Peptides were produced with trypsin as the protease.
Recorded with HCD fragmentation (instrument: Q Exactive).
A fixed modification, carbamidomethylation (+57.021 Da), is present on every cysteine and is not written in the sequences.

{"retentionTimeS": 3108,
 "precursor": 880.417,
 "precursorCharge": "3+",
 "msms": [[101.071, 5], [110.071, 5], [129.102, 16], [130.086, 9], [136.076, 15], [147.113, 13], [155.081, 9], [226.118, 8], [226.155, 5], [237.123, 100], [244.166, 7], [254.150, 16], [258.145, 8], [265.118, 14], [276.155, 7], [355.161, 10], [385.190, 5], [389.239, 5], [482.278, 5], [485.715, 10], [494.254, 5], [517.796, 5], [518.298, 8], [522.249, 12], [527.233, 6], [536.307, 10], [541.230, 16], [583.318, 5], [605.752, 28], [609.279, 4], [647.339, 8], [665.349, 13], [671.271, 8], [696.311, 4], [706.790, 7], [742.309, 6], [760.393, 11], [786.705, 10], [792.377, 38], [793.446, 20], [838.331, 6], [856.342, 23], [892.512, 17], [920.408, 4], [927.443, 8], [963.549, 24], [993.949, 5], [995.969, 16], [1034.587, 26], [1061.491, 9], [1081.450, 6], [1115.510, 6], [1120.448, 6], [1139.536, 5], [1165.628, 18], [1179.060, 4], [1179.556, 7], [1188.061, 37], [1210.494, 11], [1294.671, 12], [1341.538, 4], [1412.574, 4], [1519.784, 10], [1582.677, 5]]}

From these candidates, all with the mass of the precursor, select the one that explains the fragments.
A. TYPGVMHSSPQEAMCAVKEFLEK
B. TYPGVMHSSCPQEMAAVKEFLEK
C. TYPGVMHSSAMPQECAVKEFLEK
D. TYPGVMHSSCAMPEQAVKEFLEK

Best fit: B

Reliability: almost certain
Fragment assignments: {"Q immonium": 101.071, "H immonium": 110.071, "y1-H2O": 129.102, "y1-NH3": 130.086, "Y immonium": 136.076, "y1": 147.113, "internal-PG": 155.081, "internal-PQ": 226.118, "a2": 237.123, "internal-PGV": 254.150, "y2-H2O": 258.145, "b2": 265.118, "y2": 276.155, "internal-PQE": 355.161, "internal-PGVM": 385.190, "y3": 389.239, "y8++": 482.278, "y9++": 517.796, "y4-H2O": 518.298, "internal-PGVMH": 522.249, "y4": 536.307, "y10++": 583.318, "internal-PGVMHS": 609.279, "y5-H2O": 647.339, "y5": 665.349, "y13++": 760.393, "y21+++": 792.377, "y6": 793.446, "y7": 892.512, "y16++": 927.443, "y8": 963.549, "y17++": 995.969, "y9": 1034.587, "y18++": 1061.491, "b10": 1120.448, "y20++": 1139.536, "y10": 1165.628, "y21-H2O++": 1179.060, "y21-NH3++": 1179.556, "y21++": 1188.061, "y11": 1294.671, "y13": 1519.784}